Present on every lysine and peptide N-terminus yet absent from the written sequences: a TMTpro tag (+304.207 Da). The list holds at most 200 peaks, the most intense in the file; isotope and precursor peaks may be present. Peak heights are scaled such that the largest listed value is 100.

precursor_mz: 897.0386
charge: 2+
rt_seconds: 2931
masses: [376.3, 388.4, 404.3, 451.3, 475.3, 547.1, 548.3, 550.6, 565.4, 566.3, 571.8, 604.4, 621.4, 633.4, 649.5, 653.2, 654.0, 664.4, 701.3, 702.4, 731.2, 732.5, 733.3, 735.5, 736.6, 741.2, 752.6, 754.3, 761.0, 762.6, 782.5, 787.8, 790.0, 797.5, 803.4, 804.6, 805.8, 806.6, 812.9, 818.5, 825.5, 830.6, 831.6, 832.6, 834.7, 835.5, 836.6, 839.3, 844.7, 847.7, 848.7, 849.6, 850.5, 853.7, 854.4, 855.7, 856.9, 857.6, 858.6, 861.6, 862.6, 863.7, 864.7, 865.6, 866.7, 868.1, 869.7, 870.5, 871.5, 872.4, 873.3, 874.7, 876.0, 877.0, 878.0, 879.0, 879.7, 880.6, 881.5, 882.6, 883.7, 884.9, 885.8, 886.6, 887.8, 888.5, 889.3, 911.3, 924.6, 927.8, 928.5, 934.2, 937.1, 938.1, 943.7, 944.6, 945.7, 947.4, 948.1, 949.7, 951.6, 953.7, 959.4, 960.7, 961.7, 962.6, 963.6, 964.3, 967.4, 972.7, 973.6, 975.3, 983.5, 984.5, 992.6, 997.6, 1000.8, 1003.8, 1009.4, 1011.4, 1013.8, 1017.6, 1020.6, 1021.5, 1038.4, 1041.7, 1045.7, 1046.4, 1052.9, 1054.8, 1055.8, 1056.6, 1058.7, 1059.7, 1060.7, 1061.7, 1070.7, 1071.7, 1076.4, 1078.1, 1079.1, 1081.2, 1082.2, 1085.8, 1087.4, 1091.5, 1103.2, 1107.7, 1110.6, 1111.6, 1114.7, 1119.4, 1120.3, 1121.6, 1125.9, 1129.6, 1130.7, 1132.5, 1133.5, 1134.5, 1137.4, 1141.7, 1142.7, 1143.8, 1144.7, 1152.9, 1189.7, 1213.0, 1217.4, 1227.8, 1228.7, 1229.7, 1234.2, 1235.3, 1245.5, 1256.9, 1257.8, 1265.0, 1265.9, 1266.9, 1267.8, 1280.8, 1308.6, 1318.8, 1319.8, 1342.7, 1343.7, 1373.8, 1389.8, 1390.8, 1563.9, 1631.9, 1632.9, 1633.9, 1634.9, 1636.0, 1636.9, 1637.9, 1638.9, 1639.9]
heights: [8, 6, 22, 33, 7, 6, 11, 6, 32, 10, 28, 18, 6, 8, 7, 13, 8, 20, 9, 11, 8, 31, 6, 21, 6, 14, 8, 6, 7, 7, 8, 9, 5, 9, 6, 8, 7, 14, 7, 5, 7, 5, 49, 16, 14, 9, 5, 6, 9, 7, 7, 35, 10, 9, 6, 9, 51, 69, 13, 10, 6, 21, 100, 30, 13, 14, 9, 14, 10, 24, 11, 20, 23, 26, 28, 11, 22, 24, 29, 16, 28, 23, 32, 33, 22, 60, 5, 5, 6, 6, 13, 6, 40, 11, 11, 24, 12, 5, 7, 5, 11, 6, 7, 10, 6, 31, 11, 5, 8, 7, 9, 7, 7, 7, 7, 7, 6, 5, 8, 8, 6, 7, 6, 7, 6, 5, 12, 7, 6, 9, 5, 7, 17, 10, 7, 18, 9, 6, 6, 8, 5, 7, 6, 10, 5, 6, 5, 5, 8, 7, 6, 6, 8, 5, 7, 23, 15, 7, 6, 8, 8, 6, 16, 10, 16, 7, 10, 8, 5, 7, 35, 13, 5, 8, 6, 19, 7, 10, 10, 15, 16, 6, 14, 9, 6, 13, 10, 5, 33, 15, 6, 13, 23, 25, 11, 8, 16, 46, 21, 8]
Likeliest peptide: VAEQVLNAVNK
Certainty: very high
Calculated monoisotopic mass: 1792.0704 Da; Mass error: -4.3 ppm; Bond coverage: 10 of 10; Protein match: Retinoid-inducible serine carboxypeptidase (SCPEP1, Q9HB40); Species: Homo sapiens; Precursor neutral mass: 1792.063 Da
Matched peaks: 888.5 [precursor-H2O++]; 831.6 [b5+]; 1228.7 [b9+]; 849.6 [y5+]; 451.3 [y1+]; 1389.8 [y10+]; 565.4 [y2+]; 732.5 [b4+]; 962.6 [y6+]; 944.6 [b6+]; 1129.6 [b8+]; 404.3 [b1+]; 735.5 [y4+]; 664.4 [y3+]; 604.4 [b3+]; 1061.7 [y7+]; 1058.7 [b7+]; 832.6 [b5+ isotope]; 1130.7 [b8+ isotope]; 1390.8 [y10+ isotope]; 1229.7 [b9+ isotope]; 1342.7 [b10+]; 945.7 [b6+ isotope]; 963.6 [y6+ isotope]; 548.3 [y2-NH3+]; 850.5 [y5+ isotope]; 1059.7 [b7+ isotope]; 566.3 [y2+ isotope]; 1189.7 [y8+]; 1343.7 [b10+ isotope]; 1318.8 [y9+]; 376.3 [a1+]; 475.3 [b2+]; 733.3 [b4+ isotope]; 736.6 [y4+ isotope]; 1319.8 [y9+ isotope]; 1041.7 [b7-NH3+]

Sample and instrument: The sample was taken from Homo sapiens. Recorded for this sample: strain: HEK293T; material: cultured cells; extract: AHA-labelled newly synthesized proteins, streptavidin enrichment. Protein digestion was performed with trypsin. These are CID spectra acquired on Orbitrap Fusion Lumos. Expect fragment mass errors of up to 0.5 m/z.